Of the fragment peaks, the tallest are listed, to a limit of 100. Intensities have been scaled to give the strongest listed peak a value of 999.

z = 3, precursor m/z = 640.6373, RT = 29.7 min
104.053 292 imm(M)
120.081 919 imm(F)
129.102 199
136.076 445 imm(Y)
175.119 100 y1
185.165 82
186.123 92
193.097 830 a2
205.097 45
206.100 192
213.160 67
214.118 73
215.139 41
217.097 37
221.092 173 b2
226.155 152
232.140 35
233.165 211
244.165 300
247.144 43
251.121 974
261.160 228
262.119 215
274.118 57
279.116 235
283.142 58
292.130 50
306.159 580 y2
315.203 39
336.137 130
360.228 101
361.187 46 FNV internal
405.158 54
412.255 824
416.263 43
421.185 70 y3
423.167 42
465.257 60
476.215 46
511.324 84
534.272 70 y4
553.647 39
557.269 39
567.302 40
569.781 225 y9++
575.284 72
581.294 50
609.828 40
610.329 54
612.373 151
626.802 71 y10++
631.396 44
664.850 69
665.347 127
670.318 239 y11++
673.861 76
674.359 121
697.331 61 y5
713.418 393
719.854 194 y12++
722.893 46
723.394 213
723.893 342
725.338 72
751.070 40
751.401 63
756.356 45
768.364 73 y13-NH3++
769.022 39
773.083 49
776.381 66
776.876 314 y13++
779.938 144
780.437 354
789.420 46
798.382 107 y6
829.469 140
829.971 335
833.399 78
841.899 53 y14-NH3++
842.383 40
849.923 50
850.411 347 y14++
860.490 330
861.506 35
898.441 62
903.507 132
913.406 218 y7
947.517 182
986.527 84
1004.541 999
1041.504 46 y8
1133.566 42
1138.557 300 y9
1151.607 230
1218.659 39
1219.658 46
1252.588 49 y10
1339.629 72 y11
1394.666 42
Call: GYFNVSNPKDTYLDMR (prob. 0.99)
PTMs: none | Calculated monoisotopic mass: 1918.8883 Da | Precursor error: +0.9 ppm | Protein: Beta-galactosidase (Amuc_1686, B2UM60) | Species: Akkermansia muciniphila | Neutral mass: 1918.890 Da

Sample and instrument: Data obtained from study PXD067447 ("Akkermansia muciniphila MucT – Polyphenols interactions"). Biological source: Akkermansia muciniphila ATCC BAA-835. Sample details: strain: MucT (ATCC BAA-835); material: cells; medium: basal medium; treatment: vehicle control; time: 12 h. Peptides were generated by digestion with trypsin. Fragmentation by HCD; spectra measured on Orbitrap Exploris 480.